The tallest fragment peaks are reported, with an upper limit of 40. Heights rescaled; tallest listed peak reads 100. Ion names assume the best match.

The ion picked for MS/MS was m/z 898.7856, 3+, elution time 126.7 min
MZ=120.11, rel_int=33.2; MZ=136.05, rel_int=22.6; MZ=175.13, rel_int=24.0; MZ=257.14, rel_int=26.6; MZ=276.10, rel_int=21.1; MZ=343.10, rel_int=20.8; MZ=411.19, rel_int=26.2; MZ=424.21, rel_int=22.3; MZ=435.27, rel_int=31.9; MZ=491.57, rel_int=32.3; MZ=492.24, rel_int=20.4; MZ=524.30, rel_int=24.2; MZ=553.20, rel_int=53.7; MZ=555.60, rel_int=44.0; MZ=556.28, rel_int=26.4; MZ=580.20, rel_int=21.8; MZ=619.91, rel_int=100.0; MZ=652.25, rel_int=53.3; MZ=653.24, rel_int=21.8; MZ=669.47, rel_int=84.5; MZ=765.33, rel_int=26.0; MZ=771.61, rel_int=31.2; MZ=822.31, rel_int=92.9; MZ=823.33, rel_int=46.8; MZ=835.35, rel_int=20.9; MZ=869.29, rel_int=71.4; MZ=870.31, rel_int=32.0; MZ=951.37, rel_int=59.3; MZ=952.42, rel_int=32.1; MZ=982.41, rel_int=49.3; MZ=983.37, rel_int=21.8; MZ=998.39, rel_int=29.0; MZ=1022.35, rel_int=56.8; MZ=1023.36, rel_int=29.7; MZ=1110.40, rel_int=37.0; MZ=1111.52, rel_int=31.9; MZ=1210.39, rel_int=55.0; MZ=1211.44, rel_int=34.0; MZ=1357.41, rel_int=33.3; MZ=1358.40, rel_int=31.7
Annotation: 175.13: y1 +R, 276.10: y2 +T, 553.20: y4 +NY, 652.25: y5 +V, 765.33: y6 +L, 822.31: y7 +G, 951.37: y8 +E, 1022.35: y9 +A, 1210.39: y11 +GM, 1357.41: y12 +F, 411.19: b4, 524.30: b5 +I, 869.29: b8 +GC[Carbamidomethyl]Q, 435.27: b8++, 982.41: b9 +L, 1110.40: b10 +Q, 669.47: b12++ +QV, 771.61: b14++ +FG, 120.11: imm. F, 136.05: imm. Y, 653.24: y5 isotope, 823.33: y7 isotope, 870.31: b8 isotope, 952.42: y8 isotope, 983.37: b9 isotope, 1023.36: y9 isotope, 1111.52: b10 isotope, 1211.44: y11 isotope, 1358.40: y12 isotope
Possible peptides: {"IPAEIGC[Carbamidomethyl]QLQQVFGMAEGLVNYTR": 0.98}
Precursor mass error: +1.6 ppm; Share of listed intensity explained: 76%; Neutral mass: 2693.335 Da

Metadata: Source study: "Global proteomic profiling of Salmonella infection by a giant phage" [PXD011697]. Sample from Salmonella phage SPN3US. Sample details: material: cells; medium: M9CA medium with glucose. The protease here was trypsin. The mass spectrometer was Orbitrap Fusion Lumos. The fragment scans are low resolution (about ±0.5 m/z).